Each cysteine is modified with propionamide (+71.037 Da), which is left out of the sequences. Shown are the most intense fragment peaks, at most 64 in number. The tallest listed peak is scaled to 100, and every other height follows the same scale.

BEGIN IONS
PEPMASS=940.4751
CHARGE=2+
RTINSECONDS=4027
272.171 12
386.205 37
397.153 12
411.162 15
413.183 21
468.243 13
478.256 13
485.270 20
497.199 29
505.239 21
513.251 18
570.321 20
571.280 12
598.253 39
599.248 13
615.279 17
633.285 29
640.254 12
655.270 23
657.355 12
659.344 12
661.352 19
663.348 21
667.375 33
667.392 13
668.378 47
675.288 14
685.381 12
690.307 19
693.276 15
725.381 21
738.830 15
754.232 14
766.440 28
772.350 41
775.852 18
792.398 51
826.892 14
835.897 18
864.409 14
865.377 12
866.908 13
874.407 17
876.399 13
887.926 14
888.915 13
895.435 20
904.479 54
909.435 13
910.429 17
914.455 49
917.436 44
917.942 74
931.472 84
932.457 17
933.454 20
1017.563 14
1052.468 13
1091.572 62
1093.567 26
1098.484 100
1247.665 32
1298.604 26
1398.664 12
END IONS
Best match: QNSTTTGVSVIMNTALDK (90%)
Modifications: none; From protein: Serine/threonine-protein kinase DCLK2 (DCLK2, Q8N568); Position in protein: 680-697; Neutral mass: 1878.936 Da
Fragment matches:
y6 661.35
y7 792.40
y10 1091.57
y12 1247.67
y14^2 725.38
b6 633.29
b7 690.31
b9 876.40
b4-H2O 413.18
b6-H2O 615.28
b8-NH3 772.35
precursor-H2O^2 931.47

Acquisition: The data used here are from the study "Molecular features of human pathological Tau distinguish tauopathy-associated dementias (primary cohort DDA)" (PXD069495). The sample was sourced from Homo sapiens. Experimental condition: material: cerebral cortex; clinical group: chronic traumatic encephalopathy; extract: sarkosyl-insoluble fraction. The protein sample was treated with trypsin for digestion. MS instrument: timsTOF Pro.